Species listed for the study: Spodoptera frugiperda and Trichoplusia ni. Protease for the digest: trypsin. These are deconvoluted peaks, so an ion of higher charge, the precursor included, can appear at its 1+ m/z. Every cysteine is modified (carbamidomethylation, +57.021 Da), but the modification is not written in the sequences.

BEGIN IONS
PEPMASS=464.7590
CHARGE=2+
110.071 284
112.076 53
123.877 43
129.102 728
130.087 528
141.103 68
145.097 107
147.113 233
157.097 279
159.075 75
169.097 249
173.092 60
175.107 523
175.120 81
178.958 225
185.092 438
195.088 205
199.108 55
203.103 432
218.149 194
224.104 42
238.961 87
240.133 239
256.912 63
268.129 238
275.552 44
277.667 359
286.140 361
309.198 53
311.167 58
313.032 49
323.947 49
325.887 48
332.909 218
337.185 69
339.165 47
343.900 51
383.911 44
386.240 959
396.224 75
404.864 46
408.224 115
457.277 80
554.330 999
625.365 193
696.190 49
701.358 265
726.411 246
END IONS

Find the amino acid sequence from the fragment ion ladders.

The precursor, m/z 464.7590 with charge state 2+, has neutral mass 927.503 Da.

y ladder (C-terminus first), start = water + proton (19.018):
y1 147.113: +128.095 = K
y2 218.149: +71.036 = A
y4 386.240: +168.091 = a gap that fits A + P (order open)
y5 457.277: +71.037 = A
y6 554.330: +97.053 = P
y7 625.365: +71.035 = A
y8 726.411: +101.046 = T
Step from the final y ion to the whole peptide (MH+): 202.10 = a gap consistent with T + T

These steps get as far as [202.10]TAPA[168.091]AK, leaving the gaps open.

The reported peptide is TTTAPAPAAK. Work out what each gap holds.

202.10: TT, 202.095 by calculation
168.091: PA, 168.090 by calculation
Peptide mass: 927.503 Da (calculated).

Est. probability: 0.99
Peak assignments: {"y6": 554.330, "y4": 386.240, "y1-H2O": 129.102, "y1-NH3": 130.087, "a2": 175.107, "b2-H2O": 185.092, "b2": 203.103, "b3-H2O": 286.140, "y6++": 277.667, "internal AP": 169.097, "y8": 726.411, "internal APA": 240.133, "y1": 147.113, "y2": 218.149, "y7": 625.365, "internal PAPAA": 408.224, "internal TA-CO": 145.097, "y5": 457.277, "internal APAP": 337.185, "internal AP-CO": 141.103, "internal TA": 173.092}